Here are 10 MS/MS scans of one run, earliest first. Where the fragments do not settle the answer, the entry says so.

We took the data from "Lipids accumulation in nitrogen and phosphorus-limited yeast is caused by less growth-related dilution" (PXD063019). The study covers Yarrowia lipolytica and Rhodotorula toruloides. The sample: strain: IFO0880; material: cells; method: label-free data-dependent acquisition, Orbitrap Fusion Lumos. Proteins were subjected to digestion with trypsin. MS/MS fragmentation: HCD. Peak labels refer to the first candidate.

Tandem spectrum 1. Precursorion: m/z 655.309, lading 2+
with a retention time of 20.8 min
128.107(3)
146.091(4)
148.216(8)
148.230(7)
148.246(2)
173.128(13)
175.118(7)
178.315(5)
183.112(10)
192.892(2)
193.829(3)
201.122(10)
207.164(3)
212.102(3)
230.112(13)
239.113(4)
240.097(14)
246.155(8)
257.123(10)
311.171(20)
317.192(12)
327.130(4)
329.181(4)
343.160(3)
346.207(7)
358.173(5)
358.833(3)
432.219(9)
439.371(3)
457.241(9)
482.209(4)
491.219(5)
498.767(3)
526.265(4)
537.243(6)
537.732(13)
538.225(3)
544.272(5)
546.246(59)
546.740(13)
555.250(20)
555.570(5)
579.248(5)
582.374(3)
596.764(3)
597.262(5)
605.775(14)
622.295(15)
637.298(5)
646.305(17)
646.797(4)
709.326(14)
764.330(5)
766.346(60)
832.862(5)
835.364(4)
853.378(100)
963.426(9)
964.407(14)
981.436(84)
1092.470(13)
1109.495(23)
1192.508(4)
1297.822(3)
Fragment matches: y1 +R at 175.118 | y2 +A at 246.155 | y3 +A at 317.192 | y4 +D at 432.219 | y5 +W(kyn) at 622.295 | y6 +S at 709.326 | y7 +G at 766.346 | y8 +S at 853.378 | y9 +Q at 981.436 | y9(2+) at 491.219 | y10 +Q at 1109.495 | y10(2+) at 555.250 | y11(2+) +T at 605.775 | b2 +VT at 201.122 | b3 +Q at 329.181 | b4 +Q at 457.241 | b5 +S at 544.272 | y8-H2O at 835.364 | y9-H2O at 963.426 | y9-NH3 at 964.407 | y10-NH3 at 1092.470 | y10-H2O(2+) at 546.246 | y10-NH3(2+) at 546.740 | y11-H2O(2+) at 596.764 | y11-NH3(2+) at 597.262 | b2-H2O at 183.112 | b3-H2O at 311.171 | b5-H2O at 526.265 | a2 at 173.128 | precursor-H2O(2+) at 646.305 | precursor-NH3(2+) at 646.797 | internal-TQ-H2O at 212.102 | internal-TQ at 230.112 | internal-QQ at 257.123 | internal-TQQ at 358.173
Sequence: VTQQSGSW(kyn)DAAR
Est. probability: 0.90
Next best: none in contention
Chemical formula: C53H84N18O21

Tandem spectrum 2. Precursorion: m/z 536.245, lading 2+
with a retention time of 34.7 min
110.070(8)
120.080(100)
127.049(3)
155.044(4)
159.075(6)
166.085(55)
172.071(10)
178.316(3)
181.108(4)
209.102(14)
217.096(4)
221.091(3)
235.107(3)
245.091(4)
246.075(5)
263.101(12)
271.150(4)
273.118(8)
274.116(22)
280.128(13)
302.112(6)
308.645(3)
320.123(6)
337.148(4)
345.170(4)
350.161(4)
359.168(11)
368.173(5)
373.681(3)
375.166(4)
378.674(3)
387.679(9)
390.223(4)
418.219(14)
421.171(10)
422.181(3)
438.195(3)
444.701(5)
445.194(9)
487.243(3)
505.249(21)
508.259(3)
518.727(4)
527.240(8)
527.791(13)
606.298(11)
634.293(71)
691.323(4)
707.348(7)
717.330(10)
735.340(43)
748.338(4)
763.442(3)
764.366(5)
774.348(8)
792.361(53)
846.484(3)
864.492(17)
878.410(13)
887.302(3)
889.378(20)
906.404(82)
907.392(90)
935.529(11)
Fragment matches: y1 +F at 166.085 | y2 +N at 280.128 | y3 +G at 337.148 | y4 +T at 438.195 | b2 +RN at 271.150 | b3 +F at 418.219 | b4 +S at 505.249 | b5 +E at 634.293 | b6 +T at 735.340 | b6(2+) at 368.173 | b7 +G at 792.361 | b8 +N at 906.404 | y2-NH3 at 263.101 | y3-NH3 at 320.123 | y4-NH3 at 421.171 | b4-H2O at 487.243 | b5-H2O(2+) at 308.645 | b6-H2O at 717.330 | b6-H2O(2+) at 359.168 | b7-H2O at 774.348 | b7-H2O(2+) at 387.679 | b8-NH3 at 889.378 | b8-H2O(2+) at 444.701 | b8-NH3(2+) at 445.194 | a3 at 390.223 | a5 at 606.298 | a6 at 707.348 | a7 at 764.366 | a8 at 878.410 | precursor-H2O(2+) at 527.240 | internal-TG at 159.075 | internal-GN at 172.071 | internal-FS-H2O at 217.096 | internal-FS at 235.107 | internal-TGN at 273.118 | Imm-F at 120.080
Sequence: RNFSETGNF
Est. probability: 0.99
Next best: none in contention
Chemical formula: C46H66N14O16

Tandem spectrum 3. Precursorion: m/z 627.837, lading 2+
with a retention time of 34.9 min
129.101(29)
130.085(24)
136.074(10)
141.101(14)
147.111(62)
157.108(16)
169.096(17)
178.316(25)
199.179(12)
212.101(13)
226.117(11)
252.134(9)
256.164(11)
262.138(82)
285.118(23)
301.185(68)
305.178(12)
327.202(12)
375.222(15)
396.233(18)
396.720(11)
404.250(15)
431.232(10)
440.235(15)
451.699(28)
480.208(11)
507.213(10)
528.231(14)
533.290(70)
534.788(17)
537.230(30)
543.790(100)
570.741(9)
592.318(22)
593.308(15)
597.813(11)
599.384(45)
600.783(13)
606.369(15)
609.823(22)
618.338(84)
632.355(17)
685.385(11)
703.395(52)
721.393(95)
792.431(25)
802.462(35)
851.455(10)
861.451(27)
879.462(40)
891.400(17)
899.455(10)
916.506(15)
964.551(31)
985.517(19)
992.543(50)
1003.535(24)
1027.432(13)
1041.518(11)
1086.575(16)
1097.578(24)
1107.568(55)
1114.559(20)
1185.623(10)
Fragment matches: y1 +K at 147.111 | y3 +GT at 305.178 | y4 +V at 404.250 | y5 +E at 533.290 | y6 +V at 632.355 | y7 +A at 703.395 | y8 +V at 802.462 | y9 +N at 916.506 | y10 +S at 1003.535 | y11 +T(-h2o) at 1086.575 | y11(2+) at 543.790 | y12(2+) +P at 592.318 | b2 +AP at 169.096 | b3 +T(-h2o) at 252.134 | y1-H2O at 129.101 | y1-NH3 at 130.085 | y7-H2O at 685.385 | y10-H2O at 985.517 | y11-H2O(2+) at 534.788 | a2 at 141.101 | internal-T(-h2o)SN at 285.118
Sequence: APT(-h2o)SNVAVEVGTK
Est. probability: 0.75
Next best: APTS(-h2o)NVAVEVGTK, probability 0.15
The fragments leave the site open.

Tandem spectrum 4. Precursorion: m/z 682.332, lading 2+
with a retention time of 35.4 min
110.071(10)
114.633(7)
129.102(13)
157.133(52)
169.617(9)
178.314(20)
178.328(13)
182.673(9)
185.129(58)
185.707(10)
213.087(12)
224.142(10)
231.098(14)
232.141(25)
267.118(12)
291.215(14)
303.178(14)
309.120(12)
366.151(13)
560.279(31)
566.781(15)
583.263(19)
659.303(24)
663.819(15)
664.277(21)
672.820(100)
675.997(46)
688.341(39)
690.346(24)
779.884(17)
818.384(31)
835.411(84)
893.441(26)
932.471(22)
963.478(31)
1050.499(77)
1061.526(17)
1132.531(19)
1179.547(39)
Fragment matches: y2 +GR at 232.141 | y3 +A at 303.178 | y5 +QQ(deam) at 560.279 | y6 +Q at 688.341 | y7 +F at 835.411 | y8 +Q at 963.478 | y9 +S at 1050.499 | y10 +E at 1179.547 | b2 +AL at 185.129 | b10 at 1132.531 | y7-NH3 at 818.384 | b6-NH3 at 659.303 | a2 at 157.133
Sequence: ALESQFQQQ(deam)AGR
Est. probability: 0.55
Next best: ALESQFQQ(deam)QAGR, probability 0.40
The fragments leave the site open.

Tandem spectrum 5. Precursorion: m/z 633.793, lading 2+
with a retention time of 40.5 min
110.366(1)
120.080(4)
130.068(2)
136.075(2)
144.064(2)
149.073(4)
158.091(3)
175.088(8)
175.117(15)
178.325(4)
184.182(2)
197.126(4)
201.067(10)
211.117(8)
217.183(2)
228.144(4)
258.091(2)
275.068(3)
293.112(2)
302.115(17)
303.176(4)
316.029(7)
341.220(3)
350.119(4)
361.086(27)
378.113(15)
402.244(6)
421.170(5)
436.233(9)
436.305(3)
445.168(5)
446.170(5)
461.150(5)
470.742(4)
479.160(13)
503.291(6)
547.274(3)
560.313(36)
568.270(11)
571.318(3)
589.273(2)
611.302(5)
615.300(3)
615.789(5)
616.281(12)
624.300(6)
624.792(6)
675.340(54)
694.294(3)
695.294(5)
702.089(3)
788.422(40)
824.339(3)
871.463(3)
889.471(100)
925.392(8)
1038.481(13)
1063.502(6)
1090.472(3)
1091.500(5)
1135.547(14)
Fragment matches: y1 +R at 175.117 | y2 +Q at 303.176 | y3 +V at 402.244 | y4 +T at 503.291 | y5 +G at 560.313 | y6 +D at 675.340 | y7 +L at 788.422 | y8 +T at 889.471 | y1-NH3 at 158.091 | y8-H2O at 871.463 | y8-H2O(2+) at 436.233
Sequence: M(ox)C(nem)TLDGTVQR as its M+2 isotope
Est. probability: 0.90
Next best: none in contention
Chemical formula: C50H85N15O19S2

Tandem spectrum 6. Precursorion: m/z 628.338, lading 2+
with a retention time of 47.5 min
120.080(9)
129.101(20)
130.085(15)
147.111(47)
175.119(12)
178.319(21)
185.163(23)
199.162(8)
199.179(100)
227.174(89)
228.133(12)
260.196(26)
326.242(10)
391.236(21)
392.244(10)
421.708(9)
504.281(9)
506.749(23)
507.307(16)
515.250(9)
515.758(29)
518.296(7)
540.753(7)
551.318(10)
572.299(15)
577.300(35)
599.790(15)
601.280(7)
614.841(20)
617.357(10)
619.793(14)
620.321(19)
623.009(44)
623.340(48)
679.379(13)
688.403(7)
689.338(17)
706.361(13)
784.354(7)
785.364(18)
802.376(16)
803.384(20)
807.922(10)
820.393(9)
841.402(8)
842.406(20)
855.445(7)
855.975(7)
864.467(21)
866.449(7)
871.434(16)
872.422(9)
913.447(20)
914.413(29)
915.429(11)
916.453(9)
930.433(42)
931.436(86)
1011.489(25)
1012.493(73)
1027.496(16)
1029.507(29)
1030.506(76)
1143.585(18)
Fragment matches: y1 +K at 147.111 | y2 +L at 260.196 | y3 +M at 391.236 | y5 +GE at 577.300 | y7 +N(-nh3)Q at 802.376 | y8 +Q at 930.433 | y9 +V at 1029.507 | y9(2+) at 515.250 | b2 +LL at 227.174 | b3 +V at 326.242 | b5 +QN(-nh3) at 551.318 | b6 +Q at 679.379 | y1-H2O at 129.101 | y1-NH3 at 130.085 | y7-H2O at 784.354 | y9-H2O at 1011.489 | a2 at 199.179 | internal-VQ at 228.133
Sequence: LLVQN(-nh3)QGEMLK
Est. probability: 0.40
Next best: LLVQNQ(-nh3)GEMLK, probability 0.35; other, probability 0.25
The fragments leave the site open.

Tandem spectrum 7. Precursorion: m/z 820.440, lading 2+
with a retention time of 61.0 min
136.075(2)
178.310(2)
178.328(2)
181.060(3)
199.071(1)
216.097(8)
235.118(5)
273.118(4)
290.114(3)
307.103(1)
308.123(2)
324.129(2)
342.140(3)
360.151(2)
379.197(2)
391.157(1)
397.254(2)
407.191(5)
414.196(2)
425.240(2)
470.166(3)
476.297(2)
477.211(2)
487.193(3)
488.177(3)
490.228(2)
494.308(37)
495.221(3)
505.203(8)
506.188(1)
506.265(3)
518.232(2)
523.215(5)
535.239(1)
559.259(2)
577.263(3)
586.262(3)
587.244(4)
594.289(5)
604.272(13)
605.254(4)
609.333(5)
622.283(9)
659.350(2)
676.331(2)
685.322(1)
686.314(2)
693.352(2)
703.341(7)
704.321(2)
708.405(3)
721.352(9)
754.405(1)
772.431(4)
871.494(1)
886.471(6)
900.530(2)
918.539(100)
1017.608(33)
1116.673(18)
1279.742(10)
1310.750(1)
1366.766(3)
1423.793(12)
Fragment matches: y3 +HLK at 397.254 | y4 +P at 494.308 | y5 +D at 609.333 | y6 +V at 708.405 | y8 +PI at 918.539 | y9 +V at 1017.608 | y10 +V at 1116.673 | y11 +Y at 1279.742 | y12 +S at 1366.766 | y13 +G at 1423.793 | b2 +SQ at 216.097 | b3 +G at 273.118 | b4 +S at 360.151 | b5 +Y at 523.215 | b6 +V at 622.283 | b7 +V at 721.352 | y4-H2O at 476.297 | y8-H2O at 900.530 | b2-NH3 at 199.071 | b4-H2O at 342.140 | b5-H2O at 505.203 | b5-NH3 at 506.188 | b6-H2O at 604.272 | b6-NH3 at 605.254 | b7-H2O at 703.341 | b7-NH3 at 704.321 | a5 at 495.221 | a6 at 594.289 | a7 at 693.352 | internal-PH at 235.118 | internal-GSY-H2O at 290.114 | internal-GSY at 308.123 | internal-GSYV at 407.191 | internal-PIVD at 425.240 | internal-PIVDPH at 659.350 | Imm-Y at 136.075
Sequence: SQGSYVVPIVDPHLK as its M+1 isotope
Est. probability: 0.90
Next best: none in contention
Chemical formula: C75H119N19O22

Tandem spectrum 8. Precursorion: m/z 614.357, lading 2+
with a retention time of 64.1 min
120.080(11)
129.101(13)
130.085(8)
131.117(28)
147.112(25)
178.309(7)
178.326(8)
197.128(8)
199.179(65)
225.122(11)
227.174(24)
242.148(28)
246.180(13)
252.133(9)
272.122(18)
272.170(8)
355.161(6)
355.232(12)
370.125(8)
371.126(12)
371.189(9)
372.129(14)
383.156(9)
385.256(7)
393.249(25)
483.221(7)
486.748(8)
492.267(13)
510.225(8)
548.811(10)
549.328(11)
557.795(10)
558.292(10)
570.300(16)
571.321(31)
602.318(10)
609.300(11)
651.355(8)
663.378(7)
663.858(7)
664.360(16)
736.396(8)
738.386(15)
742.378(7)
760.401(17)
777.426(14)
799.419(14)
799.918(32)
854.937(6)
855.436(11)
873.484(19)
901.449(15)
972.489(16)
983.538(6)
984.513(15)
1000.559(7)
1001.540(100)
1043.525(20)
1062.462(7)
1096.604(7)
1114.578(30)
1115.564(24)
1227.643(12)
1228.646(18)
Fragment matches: y1 +K at 147.112 | y2 +V at 246.180 | y3 +F at 393.249 | y6 +NGV at 663.378 | y7 +N(-nh3) at 760.401 | y8 +I at 873.484 | y9 +Q at 1001.540 | b2 +LL at 227.174 | b3 +Q at 355.232 | b7 at 736.396 | y1-H2O at 129.101 | y1-NH3 at 130.085 | y9-NH3 at 984.513 | a2 at 199.179 | Imm-F at 120.080
Sequence: LLQIN(-nh3)NGVFVK
Est. probability: 0.65
Next best: other, probability 0.35

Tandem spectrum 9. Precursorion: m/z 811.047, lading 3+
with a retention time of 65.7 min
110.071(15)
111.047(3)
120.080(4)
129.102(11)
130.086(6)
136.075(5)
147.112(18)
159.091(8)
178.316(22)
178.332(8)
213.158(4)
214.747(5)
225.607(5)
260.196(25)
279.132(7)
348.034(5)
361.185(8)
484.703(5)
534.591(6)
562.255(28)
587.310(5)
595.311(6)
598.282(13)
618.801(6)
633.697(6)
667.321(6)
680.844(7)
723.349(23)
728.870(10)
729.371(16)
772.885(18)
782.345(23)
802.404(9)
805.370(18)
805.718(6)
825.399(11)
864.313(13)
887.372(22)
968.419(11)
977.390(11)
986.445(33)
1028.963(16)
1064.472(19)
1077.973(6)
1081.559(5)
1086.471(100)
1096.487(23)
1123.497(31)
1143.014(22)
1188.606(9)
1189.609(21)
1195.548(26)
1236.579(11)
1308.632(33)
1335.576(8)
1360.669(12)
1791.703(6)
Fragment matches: y1 +K at 147.112 | y2 +L at 260.196 | y8 at 887.372 | y9 +V at 986.445 | y10 +H at 1123.497 | y10(2+) at 562.255 | y11 +L at 1236.579 | y11(2+) at 618.801 | y14(2+) +WQV at 825.399 | y18(2+) at 1064.472 | b5 at 667.321 | b6 +D at 782.345 | b7 +W at 968.419 | b8 +Q at 1096.487 | b9 +V at 1195.548 | b9(2+) at 598.282 | b10 +L at 1308.632 | b11(2+) +H at 723.349 | b12(2+) +V at 772.885 | b17(2+) at 1028.963 | b18(2+) +D at 1086.471 | b19(2+) +L at 1143.014 | y1-H2O at 129.102 | y1-NH3 at 130.086 | b18-NH3(2+) at 1077.973 | precursor-NH3(3+) at 805.370 | internal-VL at 213.158 | Imm-H at 110.071 | Imm-F at 120.080 | Imm-Y at 136.075 | Imm-W at 159.091
Sequence: RFEAYDWQVLHVEN(-nh3)GNDDLK
Est. probability: 0.35
Next best: RFEAYDWQVLHVENGN(-nh3)DDLK, probability 0.35; other, probability 0.30
The fragments leave the site open.

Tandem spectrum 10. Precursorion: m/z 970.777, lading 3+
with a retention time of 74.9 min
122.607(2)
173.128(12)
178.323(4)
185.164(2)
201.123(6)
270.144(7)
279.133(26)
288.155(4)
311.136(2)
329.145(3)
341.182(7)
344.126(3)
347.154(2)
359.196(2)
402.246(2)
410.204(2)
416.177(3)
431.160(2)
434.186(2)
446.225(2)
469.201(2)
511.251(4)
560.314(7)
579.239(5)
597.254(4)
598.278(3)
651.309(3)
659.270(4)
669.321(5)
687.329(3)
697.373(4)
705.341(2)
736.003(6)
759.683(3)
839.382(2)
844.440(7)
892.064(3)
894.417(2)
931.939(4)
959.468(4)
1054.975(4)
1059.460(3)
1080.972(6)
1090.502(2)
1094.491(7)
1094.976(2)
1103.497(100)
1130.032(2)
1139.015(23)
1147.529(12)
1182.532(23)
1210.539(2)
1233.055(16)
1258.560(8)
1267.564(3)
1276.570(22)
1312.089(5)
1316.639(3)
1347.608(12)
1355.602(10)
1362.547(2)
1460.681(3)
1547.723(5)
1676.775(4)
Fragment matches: y3 +INR at 402.246 | y5 +GT at 560.314 | y6 +H at 697.373 | y7 +F at 844.440 | y8 +D at 959.468 | y9 +M at 1090.502 | y10 +G at 1147.529 | y11 +E at 1276.570 | y12 +A at 1347.608 | y13 +L at 1460.681 | y14 +S at 1547.723 | y15 +E at 1676.775 | y17(2+) +SV at 931.939 | b2 +SL at 201.123 | b3 +S at 288.155 | b4 +A at 359.196 | b5 +S at 446.225 | b8 +TSA at 705.341 | y11-H2O at 1258.560 | b3-H2O at 270.144 | b4-H2O at 341.182 | b8-H2O at 687.329 | a2 at 173.128 | internal-SAST at 347.154
Sequence: SLSASTSAP(ox)C(nem)SVESLAEGMDFHGTINR as its M+2 isotope
Est. probability: 0.99
Next best: none in contention
Chemical formula: C120H190N34O46S2